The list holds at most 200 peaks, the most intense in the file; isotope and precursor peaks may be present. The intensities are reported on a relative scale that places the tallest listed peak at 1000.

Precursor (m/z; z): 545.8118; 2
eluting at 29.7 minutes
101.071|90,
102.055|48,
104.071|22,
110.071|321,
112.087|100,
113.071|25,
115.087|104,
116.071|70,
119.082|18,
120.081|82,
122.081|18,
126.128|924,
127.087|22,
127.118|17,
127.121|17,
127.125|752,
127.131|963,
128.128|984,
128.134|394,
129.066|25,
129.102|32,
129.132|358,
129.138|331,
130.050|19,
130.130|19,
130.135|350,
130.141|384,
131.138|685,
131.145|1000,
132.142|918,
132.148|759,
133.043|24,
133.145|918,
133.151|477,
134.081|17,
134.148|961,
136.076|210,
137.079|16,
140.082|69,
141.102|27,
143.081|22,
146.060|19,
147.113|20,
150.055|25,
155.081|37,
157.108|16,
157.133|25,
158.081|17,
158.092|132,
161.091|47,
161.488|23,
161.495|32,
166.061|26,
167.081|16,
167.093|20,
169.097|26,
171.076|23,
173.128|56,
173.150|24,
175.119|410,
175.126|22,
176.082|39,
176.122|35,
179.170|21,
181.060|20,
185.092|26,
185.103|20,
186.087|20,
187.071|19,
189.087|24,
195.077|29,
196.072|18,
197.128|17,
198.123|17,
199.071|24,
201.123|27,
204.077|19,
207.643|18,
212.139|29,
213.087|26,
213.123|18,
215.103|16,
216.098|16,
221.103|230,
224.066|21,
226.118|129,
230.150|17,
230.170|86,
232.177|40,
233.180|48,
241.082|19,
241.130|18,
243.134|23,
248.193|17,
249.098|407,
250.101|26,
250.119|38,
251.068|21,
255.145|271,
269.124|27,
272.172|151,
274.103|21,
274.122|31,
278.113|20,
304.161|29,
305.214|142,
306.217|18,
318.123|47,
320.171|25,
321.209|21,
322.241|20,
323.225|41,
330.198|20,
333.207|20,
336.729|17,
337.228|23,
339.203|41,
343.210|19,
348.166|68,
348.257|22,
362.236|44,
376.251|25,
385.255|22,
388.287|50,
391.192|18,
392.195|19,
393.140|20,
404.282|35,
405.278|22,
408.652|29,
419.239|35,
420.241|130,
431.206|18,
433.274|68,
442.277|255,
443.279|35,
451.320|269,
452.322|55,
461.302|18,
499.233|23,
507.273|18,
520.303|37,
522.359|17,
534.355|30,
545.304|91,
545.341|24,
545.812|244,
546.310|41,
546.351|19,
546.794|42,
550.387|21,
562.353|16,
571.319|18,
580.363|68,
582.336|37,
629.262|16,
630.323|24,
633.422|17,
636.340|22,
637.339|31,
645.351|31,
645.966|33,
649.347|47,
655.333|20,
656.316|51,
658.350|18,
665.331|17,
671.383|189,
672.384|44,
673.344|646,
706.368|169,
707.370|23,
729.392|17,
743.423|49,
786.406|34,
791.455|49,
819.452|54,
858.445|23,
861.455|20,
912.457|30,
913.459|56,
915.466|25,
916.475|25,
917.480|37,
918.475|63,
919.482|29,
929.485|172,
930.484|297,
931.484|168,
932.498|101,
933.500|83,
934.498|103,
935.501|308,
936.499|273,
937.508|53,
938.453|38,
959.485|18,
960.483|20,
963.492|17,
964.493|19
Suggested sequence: (tmtpro)-GASEGLPR (almost certain)
Modifications: a TMTpro tag on the N-terminus; Calculated mass: 1089.6103 Da; Share of listed intensity explained: 63%; Bonds covered: 7 of 7; Precursor neutral mass: 1089.609 Da; Residues whose order the peaks leave open: none
Fragment annotation: imm. E = 102.055, imm. R-NH3 = 112.087, reporter ion = 126.128, reporter ion = 127.121, reporter ion = 127.125, reporter ion = 127.131, reporter ion = 128.128, reporter ion = 128.134, reporter ion = 129.132, reporter ion = 129.138, reporter ion = 130.130, reporter ion = 130.135, reporter ion = 130.141, reporter ion = 131.138, reporter ion = 131.145, reporter ion = 132.142, reporter ion = 132.148, reporter ion = 133.145, reporter ion = 133.151, reporter ion = 134.148, y_1-H2O+ = 157.108, y_1-NH3+ = 158.092, y_1+ = 175.119, y_1+ iso1 = 176.122, y_2-NH3+ = 255.145, y_2+ = 272.172, int SEG = 274.103, intact tag = 305.214, intact tag iso1 = 306.217, b_1+ = 362.236, y_3+ = 385.255, a_2+ = 405.278, b_2+ = 433.274, y_4+ = 442.277, y_4+ iso1 = 443.279, b_3+ = 520.303, p++ = 545.812, p++ iso1 = 546.310, y_5+ = 571.319, b_4+ = 649.347, y_6+ = 658.350, b_5+ = 706.368, b_5+ iso1 = 707.370, y_7+ = 729.392, a_6+ = 791.455, b_6+ = 819.452

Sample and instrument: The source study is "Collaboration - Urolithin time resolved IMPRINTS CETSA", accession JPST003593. The sample comes from Homo sapiens. Peptides were produced with trypsin as the protease. How were the spectra acquired? On Q Exactive, using HCD.